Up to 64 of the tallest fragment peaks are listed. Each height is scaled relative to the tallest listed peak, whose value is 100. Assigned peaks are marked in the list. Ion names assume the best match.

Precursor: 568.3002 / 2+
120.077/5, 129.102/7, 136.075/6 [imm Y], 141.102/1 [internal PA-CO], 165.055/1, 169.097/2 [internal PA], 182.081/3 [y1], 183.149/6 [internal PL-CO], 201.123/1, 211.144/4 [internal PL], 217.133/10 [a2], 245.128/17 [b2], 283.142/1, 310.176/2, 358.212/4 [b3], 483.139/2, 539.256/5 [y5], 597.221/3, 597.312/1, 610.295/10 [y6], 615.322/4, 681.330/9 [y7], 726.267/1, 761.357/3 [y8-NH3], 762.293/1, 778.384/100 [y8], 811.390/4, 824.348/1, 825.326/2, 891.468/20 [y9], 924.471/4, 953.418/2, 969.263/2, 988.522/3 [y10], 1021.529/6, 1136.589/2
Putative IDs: {"FPLPAAGGSRY": 0.99}
PTMs: none | Calculated mass: 1134.5822 Da | Protein: Small EDRK-rich factor 1 (SERF1A, O75920) | Position in protein: 66-76 | Observed mass: 1134.586 Da | Order not shown by the fragments: G7-R10

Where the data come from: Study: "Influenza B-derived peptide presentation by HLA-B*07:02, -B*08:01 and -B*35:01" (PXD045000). Species: Homo sapiens. The study identifies influenza B virus peptides presented by HLA-B*07:02, -B*08:01 and -B*35:01, using C1R B-lymphoblastoid cells transfected with each allele, infected with influenza B or left uninfected, and profiling HLA class I immunopeptidomes. This deposit holds the uninfected C1R.B*07:02 and C1R.B*35:01 samples, each split into 9 peptide fraction pools. Conditions of this sample: strain: C1R.B*35:01; material: B-lymphoblastoid cells; genotype: transfected with HLA-B*35:01; treatment: uninfected; extract: HLA class I peptides immunopurified with W6/32 antibody; fraction: pool 8. Data were acquired on peptides that had not been treated with a protease. Data acquired on Q Exactive.